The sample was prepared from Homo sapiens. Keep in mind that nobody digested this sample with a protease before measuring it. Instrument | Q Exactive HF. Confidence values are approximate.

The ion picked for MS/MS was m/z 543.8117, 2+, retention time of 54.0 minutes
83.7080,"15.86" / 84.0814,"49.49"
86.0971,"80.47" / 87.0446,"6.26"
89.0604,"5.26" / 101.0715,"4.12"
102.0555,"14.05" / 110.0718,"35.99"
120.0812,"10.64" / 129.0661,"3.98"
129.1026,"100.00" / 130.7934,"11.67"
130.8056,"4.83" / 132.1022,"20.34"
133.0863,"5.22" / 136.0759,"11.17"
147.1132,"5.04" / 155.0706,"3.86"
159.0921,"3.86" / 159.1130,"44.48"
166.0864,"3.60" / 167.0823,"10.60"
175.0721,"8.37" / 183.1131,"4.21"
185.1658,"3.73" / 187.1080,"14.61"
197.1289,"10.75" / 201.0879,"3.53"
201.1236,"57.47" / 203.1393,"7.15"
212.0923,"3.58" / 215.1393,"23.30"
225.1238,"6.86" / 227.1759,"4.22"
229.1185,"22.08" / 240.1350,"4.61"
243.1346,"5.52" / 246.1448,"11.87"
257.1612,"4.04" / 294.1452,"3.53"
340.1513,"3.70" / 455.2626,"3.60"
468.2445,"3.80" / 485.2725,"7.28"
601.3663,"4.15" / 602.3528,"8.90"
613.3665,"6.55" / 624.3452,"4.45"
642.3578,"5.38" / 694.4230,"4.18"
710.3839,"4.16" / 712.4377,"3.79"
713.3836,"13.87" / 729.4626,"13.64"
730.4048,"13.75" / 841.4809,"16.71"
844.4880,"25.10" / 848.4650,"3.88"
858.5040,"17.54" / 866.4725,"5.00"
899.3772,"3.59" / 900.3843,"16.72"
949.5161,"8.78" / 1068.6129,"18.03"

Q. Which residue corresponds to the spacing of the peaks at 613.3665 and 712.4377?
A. The difference is 99.0712, which corresponds to valine (V), residue mass 99.0684.

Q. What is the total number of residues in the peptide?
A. The peptide is 9 residues long.

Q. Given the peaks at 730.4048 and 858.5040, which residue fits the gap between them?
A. They sit 128.0992 apart, and that matches lysine (K) (residue mass 128.0950).

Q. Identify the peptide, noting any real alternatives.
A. DLKQKVENL
Probability correct: 99%

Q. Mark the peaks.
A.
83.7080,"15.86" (unknown) / 84.0814,"49.49" (Imm-K-NH3)
86.0971,"80.47" (Imm-L/I) / 87.0446,"6.26" (unknown)
89.0604,"5.26" (unknown) / 101.0715,"4.12" (Imm-Q)
102.0555,"14.05" (Imm-E) / 110.0718,"35.99" (unknown)
120.0812,"10.64" (unknown) / 129.0661,"3.98" (unknown)
129.1026,"100.00" (unknown) / 130.7934,"11.67" (unknown)
130.8056,"4.83" (unknown) / 132.1022,"20.34" (y1)
133.0863,"5.22" (unknown) / 136.0759,"11.17" (unknown)
147.1132,"5.04" (unknown) / 155.0706,"3.86" (unknown)
159.0921,"3.86" (unknown) / 159.1130,"44.48" (unknown)
166.0864,"3.60" (unknown) / 167.0823,"10.60" (unknown)
175.0721,"8.37" (unknown) / 183.1131,"4.21" (unknown)
185.1658,"3.73" (unknown) / 187.1080,"14.61" (unknown)
197.1289,"10.75" (unknown) / 201.0879,"3.53" (unknown)
201.1236,"57.47" (a2) / 203.1393,"7.15" (unknown)
212.0923,"3.58" (unknown) / 215.1393,"23.30" (unknown)
225.1238,"6.86" (unknown) / 227.1759,"4.22" (unknown)
229.1185,"22.08" (b2) / 240.1350,"4.61" (unknown)
243.1346,"5.52" (unknown) / 246.1448,"11.87" (y2)
257.1612,"4.04" (unknown) / 294.1452,"3.53" (unknown)
340.1513,"3.70" (unknown) / 455.2626,"3.60" (unknown)
468.2445,"3.80" (b4-NH3) / 485.2725,"7.28" (b4)
601.3663,"4.15" (unknown) / 602.3528,"8.90" (y5)
613.3665,"6.55" (b5) / 624.3452,"4.45" (unknown)
642.3578,"5.38" (unknown) / 694.4230,"4.18" (b6-H2O)
710.3839,"4.16" (unknown) / 712.4377,"3.79" (b6)
713.3836,"13.87" (y6-NH3) / 729.4626,"13.64" (unknown)
730.4048,"13.75" (y6) / 841.4809,"16.71" (b7)
844.4880,"25.10" (unknown) / 848.4650,"3.88" (unknown)
858.5040,"17.54" (y7) / 866.4725,"5.00" (unknown)
899.3772,"3.59" (unknown) / 900.3843,"16.72" (unknown)
949.5161,"8.78" (unknown) / 1068.6129,"18.03" (unknown)

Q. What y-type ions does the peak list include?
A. y1, y2, y5, y6 and y7.

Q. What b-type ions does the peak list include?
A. b2, b4, b5, b6 and b7.